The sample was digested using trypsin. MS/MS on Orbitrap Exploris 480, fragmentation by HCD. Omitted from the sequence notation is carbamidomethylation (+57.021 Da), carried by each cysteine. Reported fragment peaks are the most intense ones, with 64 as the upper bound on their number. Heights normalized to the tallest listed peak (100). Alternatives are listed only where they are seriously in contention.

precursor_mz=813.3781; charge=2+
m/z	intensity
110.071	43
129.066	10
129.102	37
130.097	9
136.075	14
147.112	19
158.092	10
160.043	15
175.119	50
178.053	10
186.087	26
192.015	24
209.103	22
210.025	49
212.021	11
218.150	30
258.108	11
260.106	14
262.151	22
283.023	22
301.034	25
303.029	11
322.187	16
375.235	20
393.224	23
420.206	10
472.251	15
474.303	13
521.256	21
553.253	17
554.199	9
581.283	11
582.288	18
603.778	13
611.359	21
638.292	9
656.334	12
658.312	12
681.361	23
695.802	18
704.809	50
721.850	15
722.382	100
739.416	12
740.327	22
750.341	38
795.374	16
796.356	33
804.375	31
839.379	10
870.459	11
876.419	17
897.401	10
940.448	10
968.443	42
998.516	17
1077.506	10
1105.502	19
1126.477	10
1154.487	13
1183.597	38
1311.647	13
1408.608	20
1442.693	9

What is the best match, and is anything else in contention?
LRSDYDFAHTSDAK, almost certain

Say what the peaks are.
immonium H = 110.071 | y1-H2O = 129.102 | immonium Y = 136.075 | y1 = 147.112 | y2 = 218.150 | y4 = 420.206 | b4 = 472.251 | y5 = 521.256 | b9²⁺ = 553.253 | b10²⁺ = 603.778 | b11-H2O²⁺ = 638.292 | y6 = 658.312 | b12-H2O²⁺ = 695.802 | b12²⁺ = 704.809 | b13²⁺ = 740.327 | b6 = 750.341 | prec-H2O²⁺ = 804.375 | y8 = 876.419 | b7 = 897.401 | a8 = 940.448 | b8 = 968.443 | a9 = 1077.506 | b9 = 1105.502 | b12 = 1408.608

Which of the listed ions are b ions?
b4, b6, b7, b8, b9, b10, b12 and b13.

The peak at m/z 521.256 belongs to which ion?
m/z 521.256 corresponds to y5, i.e. the last 5 residues (TSDAK), charge 1+.

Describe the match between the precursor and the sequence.
The expected m/z is 813.3814, making the error -4.0 ppm.